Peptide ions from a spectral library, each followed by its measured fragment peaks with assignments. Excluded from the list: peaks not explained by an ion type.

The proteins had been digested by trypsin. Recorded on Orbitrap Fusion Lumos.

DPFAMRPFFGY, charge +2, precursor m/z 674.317
> 120.081 : 1.00 = immonium F
> 136.076 : 0.25 = immonium Y
> 182.081 : 0.22 = y1
> 185.092 : 0.43 = a2
> 205.098 : 0.05 = int. FG
> 213.087 : 0.34 = b2
> 217.134 : 0.20 = int. PF-CO
> 219.114 : 0.04 = int. FA
> 239.103 : 0.22 = y2
> 245.129 : 0.14 = int. PF
> 316.165 : 0.04 = int. PFA
> 342.147 : 0.09 = b3-H2O
> 360.157 : 0.26 = b3
> 392.199 : 0.07 = int. PFF
> 431.193 : 0.10 = b4
> 630.291 : 0.07 = y5
> 718.331 : 0.05 = b6
> 786.395 : 0.21 = y6
> 917.435 : 0.51 = y7
> 962.457 : 0.15 = b8
> 988.472 : 0.73 = y8
> 1135.538 : 0.52 = y9
How sure: firm

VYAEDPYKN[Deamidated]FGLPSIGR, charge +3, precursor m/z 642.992
> 175.119 : 0.47 = y1
> 235.145 : 0.70 = a2
> 263.140 : 0.28 = b2
> 265.160 : 0.22 = y5^2+
> 389.219 : 0.16 = int. PYK
> 432.258 : 0.24 = y4
> 504.250 : 0.13 = int. DPYK
> 529.311 : 1.00 = y5
> 675.365 : 0.42 = y12^2+
> 699.415 : 0.27 = y7
> 708.338 : 0.15 = int. PYKN[Deamidated]FG
> 832.919 : 0.29 = y15^2+
> 846.481 : 0.22 = y8
> 961.509 : 0.39 = y9
> 1089.604 : 0.15 = y10
How sure: firm